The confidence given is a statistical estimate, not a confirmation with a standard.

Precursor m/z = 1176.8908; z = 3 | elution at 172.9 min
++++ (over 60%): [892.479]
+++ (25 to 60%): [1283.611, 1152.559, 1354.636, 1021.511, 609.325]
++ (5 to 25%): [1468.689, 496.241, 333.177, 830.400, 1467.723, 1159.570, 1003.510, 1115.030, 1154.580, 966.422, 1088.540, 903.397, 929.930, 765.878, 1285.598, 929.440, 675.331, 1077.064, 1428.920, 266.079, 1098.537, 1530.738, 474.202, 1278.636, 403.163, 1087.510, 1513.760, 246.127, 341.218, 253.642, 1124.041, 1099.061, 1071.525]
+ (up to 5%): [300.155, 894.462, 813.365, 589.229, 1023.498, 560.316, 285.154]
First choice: DLMNDLKSELSGNLEEC[+57.0215]LLAMMEPSVLYDAK, 90%
Elemental formula: C150H246N36O53S4
Precursor error: -1.1 ppm
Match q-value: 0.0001
Measured neutral mass: 3527.651 Da
Marked peaks: 285.154 is GNL internal; 333.177 is y3; 403.163 is EC[+57.0215]L internal; 474.202 is b4; 496.241 is y4; 589.229 is b5; 609.325 is y5; 675.331 is PSVLYD internal; 765.878 is b14++; 830.400 is b7; 892.479 is y8; 966.422 is b17-NH3++; 1003.510 is y9-H2O; 1021.511 is y9; 1115.030 is b20-NH3++; 1152.559 is y10; 1159.570 is b10; 1283.611 is y11; 1285.598 is b12-H2O; 1354.636 is y12; 1467.723 is y13; 1530.738 is b14

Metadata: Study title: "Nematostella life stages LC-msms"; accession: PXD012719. Sampled organism(s): Nematostella vectensis. Digestion: trypsin. Fragmentation was carried out by HCD, with Q Exactive as the instrument.